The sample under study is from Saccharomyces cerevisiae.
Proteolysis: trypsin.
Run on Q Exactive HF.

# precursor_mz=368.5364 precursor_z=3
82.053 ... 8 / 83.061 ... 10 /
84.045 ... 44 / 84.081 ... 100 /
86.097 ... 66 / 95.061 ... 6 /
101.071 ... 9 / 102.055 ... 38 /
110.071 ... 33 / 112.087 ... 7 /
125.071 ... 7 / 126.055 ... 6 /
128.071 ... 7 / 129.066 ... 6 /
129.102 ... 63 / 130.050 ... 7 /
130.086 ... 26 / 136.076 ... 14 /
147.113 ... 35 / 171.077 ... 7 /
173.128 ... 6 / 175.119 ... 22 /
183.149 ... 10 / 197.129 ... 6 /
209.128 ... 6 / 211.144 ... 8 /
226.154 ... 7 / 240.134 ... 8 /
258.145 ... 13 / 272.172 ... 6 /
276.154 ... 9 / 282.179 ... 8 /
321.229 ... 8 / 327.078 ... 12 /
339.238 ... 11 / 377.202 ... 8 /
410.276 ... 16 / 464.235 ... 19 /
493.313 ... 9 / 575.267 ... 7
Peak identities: 147.113 (y1 +K) | 276.154 (y2 +E) | 377.202 (y3 +T) | 464.235 (y4 +S) | 226.154 (b2 +KP) | 339.238 (b3 +L) | 410.276 (b4 +A) | 129.102 (y1-18) | 130.086 (y1-17) | 258.145 (y2-18) | 575.267 (y5-18) | 209.128 (b2-17) | 321.229 (b3-18) | 197.129 (b4-17^2) | 493.313 (b5-18) | 282.179 (int. PLA) | 84.045 (immonium E-18) | 84.081 (immonium K-17) | 86.097 (immonium L/I) | 102.055 (immonium E)
Suggested sequence: KPLATESTEK
ID confidence: near certain
Mods: none; Calculated mass: 1102.5870 Da; Mass error: +0.3 ppm; Share of listed intensity explained: 71%; Species: Saccharomyces cerevisiae; Neutral mass: 1102.587 Da